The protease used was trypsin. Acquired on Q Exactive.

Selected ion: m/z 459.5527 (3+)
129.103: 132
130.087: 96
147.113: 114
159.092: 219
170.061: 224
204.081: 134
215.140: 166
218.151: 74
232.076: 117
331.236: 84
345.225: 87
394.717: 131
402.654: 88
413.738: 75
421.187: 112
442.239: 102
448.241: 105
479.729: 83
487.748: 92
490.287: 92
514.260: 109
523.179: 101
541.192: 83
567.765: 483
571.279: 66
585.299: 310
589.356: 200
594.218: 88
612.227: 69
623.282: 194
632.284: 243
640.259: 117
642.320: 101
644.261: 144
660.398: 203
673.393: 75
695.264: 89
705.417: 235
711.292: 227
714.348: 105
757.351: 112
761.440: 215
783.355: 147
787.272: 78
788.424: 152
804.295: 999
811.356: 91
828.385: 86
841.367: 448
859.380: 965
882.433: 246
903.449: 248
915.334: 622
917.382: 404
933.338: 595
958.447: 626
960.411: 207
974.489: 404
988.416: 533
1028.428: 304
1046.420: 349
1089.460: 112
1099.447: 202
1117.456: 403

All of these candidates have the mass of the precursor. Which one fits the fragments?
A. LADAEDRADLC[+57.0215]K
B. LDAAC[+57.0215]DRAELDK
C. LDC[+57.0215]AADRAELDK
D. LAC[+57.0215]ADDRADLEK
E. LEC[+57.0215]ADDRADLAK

The answer is LEC[+57.0215]ADDRADLAK, option E. The counts of b and y ions that match are 2 for A, 2 for B, 2 for C, 3 for D and 12 for E.

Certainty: 99%
Identified fragments:
y10++	567.77
y9+	974.49
b9+	1046.42
y8+	903.45
y11++	632.28
y11-H2O++	623.28
a2+	215.14
y7+	788.42
y1-H2O+	129.10
y7++	394.72
y1+	147.11
y1-NH3+	130.09
y9++	487.75
y3+	331.24
y6+	673.39
y2+	218.15